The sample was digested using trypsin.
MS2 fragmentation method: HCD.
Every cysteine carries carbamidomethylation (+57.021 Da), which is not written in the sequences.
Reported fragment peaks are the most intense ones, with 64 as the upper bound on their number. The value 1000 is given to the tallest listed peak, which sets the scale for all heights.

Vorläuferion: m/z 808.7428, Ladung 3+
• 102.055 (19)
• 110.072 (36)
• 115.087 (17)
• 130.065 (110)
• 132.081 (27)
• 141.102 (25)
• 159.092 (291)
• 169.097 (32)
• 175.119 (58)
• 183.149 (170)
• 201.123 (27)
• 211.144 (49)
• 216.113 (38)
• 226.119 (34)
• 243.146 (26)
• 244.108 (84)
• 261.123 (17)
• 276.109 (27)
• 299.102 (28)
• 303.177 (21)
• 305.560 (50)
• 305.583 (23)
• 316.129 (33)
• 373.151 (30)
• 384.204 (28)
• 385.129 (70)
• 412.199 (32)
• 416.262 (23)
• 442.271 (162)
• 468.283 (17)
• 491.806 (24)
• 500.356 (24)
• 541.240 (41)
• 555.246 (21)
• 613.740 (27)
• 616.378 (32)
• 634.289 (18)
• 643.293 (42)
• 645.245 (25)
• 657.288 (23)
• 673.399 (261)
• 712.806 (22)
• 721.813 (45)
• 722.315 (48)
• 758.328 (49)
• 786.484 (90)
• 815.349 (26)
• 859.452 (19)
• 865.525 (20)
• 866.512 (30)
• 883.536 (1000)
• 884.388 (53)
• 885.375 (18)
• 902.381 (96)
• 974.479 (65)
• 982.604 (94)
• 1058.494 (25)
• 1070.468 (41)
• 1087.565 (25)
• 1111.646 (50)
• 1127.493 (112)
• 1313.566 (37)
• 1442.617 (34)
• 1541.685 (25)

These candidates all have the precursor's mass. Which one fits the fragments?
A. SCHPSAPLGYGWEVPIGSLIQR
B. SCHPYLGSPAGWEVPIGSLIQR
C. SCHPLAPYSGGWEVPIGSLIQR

B

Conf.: 0.99
Peak identities: 102.055 -> imm E; 110.072 -> imm H; 141.102 -> int. PA-CO; 159.092 -> imm W; 169.097 -> int. PA; 175.119 -> y1; 183.149 -> int. PI-CO; 201.123 -> int. SL; 211.144 -> int. PI; 216.113 -> int. GW-CO; 226.119 -> int. PAG; 244.108 -> int. GW; 261.123 -> int. PY; 303.177 -> y2; 316.129 -> int. WE; 373.151 -> int. GWE; 385.129 -> b3; 412.199 -> int. PAGW; 416.262 -> y3; 442.271 -> y8(2+); 468.283 -> int. PIGSL; 491.806 -> y9(2+); 541.240 -> int. PAGWE; 555.246 -> b11-H2O(2+); 616.378 -> y5; 645.245 -> b5; 657.288 -> b12(2+); 673.399 -> y6; 712.806 -> b13-H2O(2+); 721.813 -> b13(2+); 722.315 -> b13(2+) isotope; 758.328 -> b6; 786.484 -> y7; 815.349 -> b7; 865.525 -> y8-H2O; 866.512 -> y8-NH3; 883.536 -> y8; 902.381 -> b8; 982.604 -> y9; 1070.468 -> b10; 1111.646 -> y10; 1127.493 -> b11; 1313.566 -> b12; 1442.617 -> b13; 1541.685 -> b14